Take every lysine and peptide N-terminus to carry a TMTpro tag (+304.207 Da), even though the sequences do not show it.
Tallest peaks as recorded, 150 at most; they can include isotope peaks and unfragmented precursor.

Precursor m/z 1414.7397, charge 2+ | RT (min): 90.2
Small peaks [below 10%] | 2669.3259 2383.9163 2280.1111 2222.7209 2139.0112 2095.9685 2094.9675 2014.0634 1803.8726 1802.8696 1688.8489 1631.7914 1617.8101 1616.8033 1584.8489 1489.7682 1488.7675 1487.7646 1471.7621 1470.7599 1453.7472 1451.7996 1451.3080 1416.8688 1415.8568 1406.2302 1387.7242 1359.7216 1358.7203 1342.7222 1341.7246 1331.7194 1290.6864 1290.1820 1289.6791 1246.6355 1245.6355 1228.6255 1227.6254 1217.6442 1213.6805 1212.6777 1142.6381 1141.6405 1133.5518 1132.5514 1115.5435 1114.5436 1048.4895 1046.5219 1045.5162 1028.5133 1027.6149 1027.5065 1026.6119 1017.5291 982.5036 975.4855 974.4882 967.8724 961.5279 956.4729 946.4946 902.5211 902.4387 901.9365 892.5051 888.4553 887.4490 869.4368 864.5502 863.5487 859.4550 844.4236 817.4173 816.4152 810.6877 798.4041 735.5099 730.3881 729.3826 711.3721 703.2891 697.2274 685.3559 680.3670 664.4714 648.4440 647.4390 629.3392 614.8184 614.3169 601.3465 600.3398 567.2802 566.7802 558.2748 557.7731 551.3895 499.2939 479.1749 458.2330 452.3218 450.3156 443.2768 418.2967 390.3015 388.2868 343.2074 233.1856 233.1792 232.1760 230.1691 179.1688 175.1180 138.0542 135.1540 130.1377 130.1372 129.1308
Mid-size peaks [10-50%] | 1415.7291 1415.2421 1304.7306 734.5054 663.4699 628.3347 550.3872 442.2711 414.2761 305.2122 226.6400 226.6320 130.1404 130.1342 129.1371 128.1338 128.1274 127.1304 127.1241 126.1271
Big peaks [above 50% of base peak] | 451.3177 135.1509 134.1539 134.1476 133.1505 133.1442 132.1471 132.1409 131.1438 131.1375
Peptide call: HGETSASASLLEEADYEALVK (0.99)
PTMs: only the fixed ones; Molecular formula: C111[13C]14H200N26[15N]4O43; Calculated mass: 2827.4737 Da; Precursor error: -3.1 ppm; Matched intensity: 80%; Backbone bonds with an ion: 20 of 20; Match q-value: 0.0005; Protein's organism: Mus musculus; Precursor neutral mass: 2827.465 Da; Order not shown by the fragments: none
Fragment assignments: tag reporter at 126.1271 | tag reporter at 127.1241 | tag reporter at 127.1304 | tag reporter at 128.1274 | tag reporter at 128.1338 | tag reporter at 129.1308 | tag reporter at 129.1371 | tag reporter at 130.1342 | tag reporter at 130.1372 | tag reporter at 130.1377 | tag reporter at 130.1404 | tag reporter at 131.1375 | tag reporter at 131.1438 | tag reporter at 132.1409 | tag reporter at 132.1471 | tag reporter at 133.1442 | tag reporter at 133.1505 | tag reporter at 134.1476 | tag reporter at 134.1539 | tag reporter at 135.1509 | tag reporter at 135.1540 | tag ion at 305.2122 | a1 at 414.2761 | b1 at 442.2711 | b1 iso1 at 443.2768 | y1 at 451.3177 | y1 iso1 at 452.3218 | internal EADY at 479.1749 | b2 at 499.2939 | y2 at 550.3872 | y2 iso1 at 551.3895 | a3 at 600.3398 | a3 iso1 at 601.3465 | b10-H2O++ at 614.3169 | b10-H2O++ iso1 at 614.8184 | b3 at 628.3347 | b3 iso1 at 629.3392 | y3 at 663.4699 | y3 iso1 at 664.4714 | b4-H2O at 711.3721 | b4 at 729.3826 | b4 iso1 at 730.3881 | y4 at 734.5054 | y4 iso1 at 735.5099 | b5-H2O at 798.4041 | b5 at 816.4152 | b5 iso1 at 817.4173 | b14++ at 844.4236 | a6 at 859.4550 | y5 at 863.5487 | y5 iso1 at 864.5502 | b6-H2O at 869.4368 | b6 at 887.4490 | b6 iso1 at 888.4553 | b15++ at 901.9365 | b15++ iso1 at 902.4387 | a7 at 946.4946 | b7-H2O at 956.4729 | b7 at 974.4882 | b7 iso1 at 975.4855 | a8 at 1017.5291 | y6 at 1026.6119 | b8-H2O at 1027.5065 | y6 iso1 at 1027.6149 | b8-H2O iso1 at 1028.5133 | b8 at 1045.5162 | b8 iso1 at 1046.5219 | b9-H2O at 1114.5436 | b9-H2O iso1 at 1115.5435 | b9 at 1132.5514 | b9 iso1 at 1133.5518 | y7 at 1141.6405 | y7 iso1 at 1142.6381 | y8 at 1212.6777 | y8 iso1 at 1213.6805 | a10 at 1217.6442 | b10-H2O at 1227.6254 | b10 at 1245.6355 | b10 iso1 at 1246.6355 | y9 at 1341.7246 | y9 iso1 at 1342.7222 | b11 at 1358.7203 | p-NH3++ at 1406.2302 | y10 at 1470.7599 | y10 iso1 at 1471.7621 | b12 at 1487.7646 | b12 iso1 at 1488.7675 | b12 iso2 at 1489.7682 | b13 at 1616.8033 | b15 at 1802.8696 | b15 iso1 at 1803.8726 | b17 at 2094.9675 | b17 iso1 at 2095.9685

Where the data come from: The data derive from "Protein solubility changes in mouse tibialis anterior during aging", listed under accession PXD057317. Taxonomy: Mus musculus. Conditions of this sample: material: tibialis anterior muscle; fraction: 54. Protease for the digest: trypsin. Recorded with HCD fragmentation (instrument: Orbitrap Exploris 480).